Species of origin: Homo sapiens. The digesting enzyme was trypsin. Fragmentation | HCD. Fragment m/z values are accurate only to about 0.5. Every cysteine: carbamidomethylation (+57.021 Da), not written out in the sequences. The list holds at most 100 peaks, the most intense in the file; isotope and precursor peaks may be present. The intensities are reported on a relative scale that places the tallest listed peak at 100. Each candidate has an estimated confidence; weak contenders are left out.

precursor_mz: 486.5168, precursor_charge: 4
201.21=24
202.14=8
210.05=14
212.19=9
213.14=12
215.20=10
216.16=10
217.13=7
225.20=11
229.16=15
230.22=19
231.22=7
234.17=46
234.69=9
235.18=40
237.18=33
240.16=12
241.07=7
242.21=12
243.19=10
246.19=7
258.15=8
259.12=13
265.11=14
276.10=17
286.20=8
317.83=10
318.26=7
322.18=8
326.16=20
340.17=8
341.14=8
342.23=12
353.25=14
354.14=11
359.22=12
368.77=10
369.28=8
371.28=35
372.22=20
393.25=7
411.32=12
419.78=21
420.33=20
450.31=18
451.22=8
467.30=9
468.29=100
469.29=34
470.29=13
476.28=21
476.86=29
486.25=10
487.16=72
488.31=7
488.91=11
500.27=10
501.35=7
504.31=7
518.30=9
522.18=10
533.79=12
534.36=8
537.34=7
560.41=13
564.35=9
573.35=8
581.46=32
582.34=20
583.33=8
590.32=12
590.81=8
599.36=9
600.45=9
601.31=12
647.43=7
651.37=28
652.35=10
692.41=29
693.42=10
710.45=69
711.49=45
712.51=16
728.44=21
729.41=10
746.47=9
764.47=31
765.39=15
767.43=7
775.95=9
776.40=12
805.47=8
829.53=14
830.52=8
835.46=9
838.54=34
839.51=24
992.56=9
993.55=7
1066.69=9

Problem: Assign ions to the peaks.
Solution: 234.17 [y2+ +SK] | 371.28 [y3+ +H] | 468.29 [y4+ +P] | 581.46 [y5+ +L] | 710.45 [y6+ +E] | 838.54 [y7+ +K] | 476.28 [y8++ +I] | 318.26 [y8+++] | 1066.69 [y9+ +D] | 533.79 [y9++] | 590.32 [y10++ +L] | 775.95 [y13++ +EEL] | 265.11 [b2+ +YT] | 393.25 [b3+ +K] | 651.37 [b5+ +EE] | 764.47 [b6+ +L] | 992.56 [b8+ +LD] | 216.16 [y2-H2O+] | 353.25 [y3-H2O+] | 450.31 [y4-H2O+] | 564.35 [y5-NH3+] | 692.41 [y6-H2O+] | 504.31 [b4-H2O+] | 746.47 [b6-H2O+] | 237.18 [a2+] | 451.22 [y4-H2O+ isotope] | 469.29 [y4+ isotope] | 652.35 [b5+ isotope] | 765.39 [b6+ isotope] | 993.55 [b8+ isotope]

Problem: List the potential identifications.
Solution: YTKEELLDIKELPHSK, 99%

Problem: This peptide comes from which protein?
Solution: Eukaryotic translation initiation factor 4E transporter (EIF4ENIF1, Q9NRA8), residues 30 to 45.

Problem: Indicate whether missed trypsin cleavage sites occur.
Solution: The sequence shows 2: after K3 and K10.

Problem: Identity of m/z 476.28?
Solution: The peak at m/z 476.28 belongs to y8++, i.e. the last 8 residues (IKELPHSK), charge 2+.

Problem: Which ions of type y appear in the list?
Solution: y2, y3, y4, y5, y6, y7, y8, y9, y10 and y13.